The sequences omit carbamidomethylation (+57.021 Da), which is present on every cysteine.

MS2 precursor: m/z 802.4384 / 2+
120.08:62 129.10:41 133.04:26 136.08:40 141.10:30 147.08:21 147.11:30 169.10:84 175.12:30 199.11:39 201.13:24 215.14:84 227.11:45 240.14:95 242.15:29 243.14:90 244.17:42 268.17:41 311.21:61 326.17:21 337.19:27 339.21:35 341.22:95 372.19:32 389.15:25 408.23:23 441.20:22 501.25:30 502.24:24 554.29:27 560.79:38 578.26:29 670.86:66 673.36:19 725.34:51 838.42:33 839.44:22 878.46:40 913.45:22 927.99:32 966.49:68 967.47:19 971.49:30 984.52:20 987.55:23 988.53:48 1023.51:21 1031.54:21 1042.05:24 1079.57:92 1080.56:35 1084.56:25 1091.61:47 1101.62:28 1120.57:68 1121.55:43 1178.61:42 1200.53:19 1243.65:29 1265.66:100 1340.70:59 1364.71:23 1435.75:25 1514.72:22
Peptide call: APAVSVLQLFCSSPK
Est. probability: 0.99
Lower-ranked matches: -
Monoisotopic mass: 1602.8440 Da
Precursor mass error: +11.4 ppm
Bonds covered: 11 of 14
Neutral mass: 1602.862 Da
Residues the ladder does not order: A1-P2, C11-S13
Assigned peaks: immonium F 120.08 | y1-H2O 129.10 | immonium C(cam) 133.04 | a2 141.10 | y1 147.11 | b2 169.10 | b3 240.14 | y2 244.17 | PAV internal 268.17 | b4 339.21 | VLQ internal 341.22 | b5-H2O 408.23 | y5 578.26 | y6 725.34 | y7 838.42 | y8 966.49 | y9 1079.57 | y10 1178.61 | y11 1265.66 | y12 1364.71 | y13 1435.75

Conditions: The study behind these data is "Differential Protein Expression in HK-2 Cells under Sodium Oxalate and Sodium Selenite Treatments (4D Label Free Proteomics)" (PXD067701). The specimen is from Homo sapiens. Conditions of this sample: strain: HK-2; material: cells. Proteins were digested with trypsin. MS2 spectra: HCD, acquired on Q Exactive.